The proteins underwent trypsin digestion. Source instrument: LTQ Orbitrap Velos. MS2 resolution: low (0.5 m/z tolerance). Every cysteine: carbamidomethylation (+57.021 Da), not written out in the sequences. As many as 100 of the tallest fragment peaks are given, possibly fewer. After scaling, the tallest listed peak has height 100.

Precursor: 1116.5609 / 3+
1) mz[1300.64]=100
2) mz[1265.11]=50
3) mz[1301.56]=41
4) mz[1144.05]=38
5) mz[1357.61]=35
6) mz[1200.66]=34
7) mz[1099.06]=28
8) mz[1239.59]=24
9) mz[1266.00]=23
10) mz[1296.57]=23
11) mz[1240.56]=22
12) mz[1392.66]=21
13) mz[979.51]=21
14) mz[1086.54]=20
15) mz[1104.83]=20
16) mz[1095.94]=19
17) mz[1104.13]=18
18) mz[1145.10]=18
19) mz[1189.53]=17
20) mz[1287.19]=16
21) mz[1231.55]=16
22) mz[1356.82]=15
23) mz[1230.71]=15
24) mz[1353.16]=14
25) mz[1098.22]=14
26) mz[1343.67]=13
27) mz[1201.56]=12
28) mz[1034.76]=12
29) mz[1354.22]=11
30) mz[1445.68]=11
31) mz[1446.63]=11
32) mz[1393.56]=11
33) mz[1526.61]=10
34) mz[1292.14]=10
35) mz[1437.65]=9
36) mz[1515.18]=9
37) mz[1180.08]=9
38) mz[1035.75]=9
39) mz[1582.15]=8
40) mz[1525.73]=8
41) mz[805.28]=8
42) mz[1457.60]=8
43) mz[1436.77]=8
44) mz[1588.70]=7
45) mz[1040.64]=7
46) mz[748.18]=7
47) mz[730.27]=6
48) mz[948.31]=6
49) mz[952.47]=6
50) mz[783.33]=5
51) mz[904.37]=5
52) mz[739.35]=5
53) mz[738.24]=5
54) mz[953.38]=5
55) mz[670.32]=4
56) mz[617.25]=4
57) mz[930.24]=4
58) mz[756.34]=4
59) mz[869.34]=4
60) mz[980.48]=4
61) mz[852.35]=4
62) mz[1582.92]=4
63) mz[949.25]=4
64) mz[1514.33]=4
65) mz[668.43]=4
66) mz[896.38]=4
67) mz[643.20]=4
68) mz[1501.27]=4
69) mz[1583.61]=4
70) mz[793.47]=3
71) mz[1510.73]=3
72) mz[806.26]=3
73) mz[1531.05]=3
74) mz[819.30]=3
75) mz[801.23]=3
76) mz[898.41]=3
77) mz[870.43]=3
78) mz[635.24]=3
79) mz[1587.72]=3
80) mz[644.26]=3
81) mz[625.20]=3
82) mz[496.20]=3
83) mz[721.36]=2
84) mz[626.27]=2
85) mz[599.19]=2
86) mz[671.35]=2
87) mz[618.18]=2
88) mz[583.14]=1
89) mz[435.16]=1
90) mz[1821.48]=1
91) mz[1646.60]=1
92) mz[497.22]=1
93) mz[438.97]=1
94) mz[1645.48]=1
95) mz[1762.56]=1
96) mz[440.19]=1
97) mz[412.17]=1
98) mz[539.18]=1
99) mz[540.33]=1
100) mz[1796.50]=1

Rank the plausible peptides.
TAFDEAIAELDTLNEESYK[Label:13C(6)15N(2)]DSTLIMQLLR[Label:13C(6)15N(4)] [99%]

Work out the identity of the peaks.
- b4, 435.16
- b6-18, 617.25
- b6-18 iso1, 618.18
- b6, 635.24
- y11^2, 668.43
- y5, 670.32
- y5 iso1, 671.35
- b7-18, 730.27
- b7, 748.18
- y6, 783.33
- y13^2, 793.47
- b8, 819.30
- y7, 896.38
- b9, 948.31
- b9 iso1, 949.25
- y16^2 or y8-18, 979.51
- y18^2, 1086.54
- y19^2, 1144.05
- y20^2, 1200.66
- y21^2, 1265.11
- y22-17^2 or y22-18^2, 1292.14
- y22^2, 1300.64
- y23^2, 1357.61
- y24^2, 1392.66
- y26^2, 1515.18
- b27^2, 1525.73
- b28^2, 1582.15

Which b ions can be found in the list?
b4, b6, b7, b8, b9, b27 and b28.

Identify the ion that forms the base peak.
What appears at m/z 1300.64 is y22^2, namely the last 22 residues (AELDTLNEESYKDSTLIMQLLR), charge 2+.

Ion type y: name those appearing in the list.
y5, y6, y7, y11, y13, y18, y19, y20, y21, y22, y23, y24 and y26.